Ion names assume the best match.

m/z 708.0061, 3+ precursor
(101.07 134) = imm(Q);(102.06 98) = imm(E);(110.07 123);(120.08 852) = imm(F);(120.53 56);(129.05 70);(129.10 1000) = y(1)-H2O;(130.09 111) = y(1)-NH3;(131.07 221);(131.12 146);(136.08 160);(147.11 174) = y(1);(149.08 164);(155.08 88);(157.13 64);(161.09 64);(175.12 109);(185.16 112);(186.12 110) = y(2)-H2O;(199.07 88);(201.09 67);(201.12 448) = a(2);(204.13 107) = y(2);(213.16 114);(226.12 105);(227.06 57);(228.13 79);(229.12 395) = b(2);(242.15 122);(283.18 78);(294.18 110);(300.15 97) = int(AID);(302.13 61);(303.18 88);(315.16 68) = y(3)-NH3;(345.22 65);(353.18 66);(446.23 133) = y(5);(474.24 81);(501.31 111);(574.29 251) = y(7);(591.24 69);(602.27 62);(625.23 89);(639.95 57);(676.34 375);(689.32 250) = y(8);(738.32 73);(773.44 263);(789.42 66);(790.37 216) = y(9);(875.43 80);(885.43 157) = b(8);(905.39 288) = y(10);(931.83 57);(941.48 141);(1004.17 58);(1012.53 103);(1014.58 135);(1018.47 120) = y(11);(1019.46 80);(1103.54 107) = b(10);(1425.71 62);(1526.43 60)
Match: VEVGKDQEFAIDTN(+0.98)GAGGQGK with an M+1 precursor, highly likely, 90%
PTMs: deamidation on N14 | Molecular formula: C89H141N25O35 | Monoisotopic mass: 2120.0022 Da | Cleavages seen: 10 of 20 | Source protein: Filamin-B (Flnb, Q80X90) | Organism: Mus musculus | Residues the ladder does not order: V1-E2, V3-E8, F9-A10, G15-A16, G17-Q19

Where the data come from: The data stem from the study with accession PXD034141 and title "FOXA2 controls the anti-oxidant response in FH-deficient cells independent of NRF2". Organism: Mus musculus. Recorded for this sample: strain: Fh1fl/fl cell line; material: cells; genotype: wild type (Fh1 floxed); time: 48 hours culture; extract: RIME immunoprecipitation, on-bead tryptic digest. Enzyme used for proteolysis: trypsin. Note that the data were acquired on Q Exactive HF with HCD fragmentation.